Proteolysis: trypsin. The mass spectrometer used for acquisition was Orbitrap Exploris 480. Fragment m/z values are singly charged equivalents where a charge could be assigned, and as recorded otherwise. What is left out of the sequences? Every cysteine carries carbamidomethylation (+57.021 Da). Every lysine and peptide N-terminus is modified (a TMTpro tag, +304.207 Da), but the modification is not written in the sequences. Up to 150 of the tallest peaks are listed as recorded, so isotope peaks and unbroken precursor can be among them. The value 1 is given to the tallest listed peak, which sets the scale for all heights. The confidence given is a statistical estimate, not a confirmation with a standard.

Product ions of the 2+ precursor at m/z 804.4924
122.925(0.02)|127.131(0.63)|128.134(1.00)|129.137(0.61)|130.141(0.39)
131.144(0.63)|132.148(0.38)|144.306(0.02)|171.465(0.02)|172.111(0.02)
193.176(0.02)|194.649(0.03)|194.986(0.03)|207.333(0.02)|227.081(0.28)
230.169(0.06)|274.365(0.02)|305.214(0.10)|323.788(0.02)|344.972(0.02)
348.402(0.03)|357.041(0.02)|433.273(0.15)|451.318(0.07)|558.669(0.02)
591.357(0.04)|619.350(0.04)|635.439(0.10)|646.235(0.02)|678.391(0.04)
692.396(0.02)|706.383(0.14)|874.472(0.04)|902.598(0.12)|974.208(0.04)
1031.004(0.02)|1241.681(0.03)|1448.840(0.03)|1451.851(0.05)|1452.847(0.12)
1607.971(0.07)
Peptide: QWSPAVLAK
Estimated confidence: very high
Share of listed intensity explained: 82% | Backbone bonds with an ion: 6 of 8 | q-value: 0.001 | Order not shown by the fragments: P4-A5, L7-A8
Fragment ions: 127.131 (reporter), 128.134 (reporter), 129.137 (reporter), 130.141 (reporter), 131.144 (reporter), 132.148 (reporter), 305.214 (cleaved tag), 433.273 (b1), 451.318 (y1), 591.357 (a2), 619.350 (b2), 635.439 (y3), 678.391 (a3), 706.383 (b3), 874.472 (b5), 902.598 (y6), 1607.971 (precursor)